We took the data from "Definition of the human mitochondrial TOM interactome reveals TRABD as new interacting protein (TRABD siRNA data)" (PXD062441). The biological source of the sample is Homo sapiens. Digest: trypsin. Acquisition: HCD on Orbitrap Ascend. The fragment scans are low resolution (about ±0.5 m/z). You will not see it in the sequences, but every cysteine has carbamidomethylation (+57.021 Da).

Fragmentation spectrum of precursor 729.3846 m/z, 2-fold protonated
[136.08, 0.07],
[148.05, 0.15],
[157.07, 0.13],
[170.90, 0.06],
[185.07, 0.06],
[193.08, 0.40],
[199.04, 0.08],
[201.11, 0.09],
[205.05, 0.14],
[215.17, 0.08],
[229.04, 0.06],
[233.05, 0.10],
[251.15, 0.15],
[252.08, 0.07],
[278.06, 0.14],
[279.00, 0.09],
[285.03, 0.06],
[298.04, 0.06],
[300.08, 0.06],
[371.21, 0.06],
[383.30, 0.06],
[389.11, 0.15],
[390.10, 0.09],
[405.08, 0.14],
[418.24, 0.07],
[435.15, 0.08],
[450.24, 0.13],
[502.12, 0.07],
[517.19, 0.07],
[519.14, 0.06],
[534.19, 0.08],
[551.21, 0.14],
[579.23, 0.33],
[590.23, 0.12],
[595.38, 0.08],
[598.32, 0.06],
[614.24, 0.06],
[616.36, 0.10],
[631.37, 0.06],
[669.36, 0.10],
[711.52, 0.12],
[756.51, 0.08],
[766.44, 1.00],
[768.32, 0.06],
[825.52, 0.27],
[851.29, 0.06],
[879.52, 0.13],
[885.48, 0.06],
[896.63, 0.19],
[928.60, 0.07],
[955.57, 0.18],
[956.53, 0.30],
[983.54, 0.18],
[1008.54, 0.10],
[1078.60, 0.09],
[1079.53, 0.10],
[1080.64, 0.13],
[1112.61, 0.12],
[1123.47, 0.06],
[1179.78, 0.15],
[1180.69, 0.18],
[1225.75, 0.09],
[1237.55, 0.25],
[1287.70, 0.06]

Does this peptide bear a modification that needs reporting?
Yes, record a heavy SILAC label on R14.

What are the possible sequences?
TMLESAGGLIQTAR(+10)
Assignment confidence: 0.99

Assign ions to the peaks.
185.07: y1 | 205.05: a2 | 215.17: b2-H2O | 233.05: b2 | 534.19: a5 | 598.32: y5 | 711.52: y6 | 825.52: y8 | 879.52: y9-NH3 | 896.63: y9 | 955.57: b10-H2O | 956.53: b10-NH3 | 983.54: y10 | 1112.61: y11 | 1225.75: y12

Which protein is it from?
Talin-1 (TLN1, Q9Y490), residues 1605 to 1618.

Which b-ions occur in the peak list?
b2.

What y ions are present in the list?
y1, y5, y6, y8, y9, y10, y11 and y12.

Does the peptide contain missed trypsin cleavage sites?
Count: 0.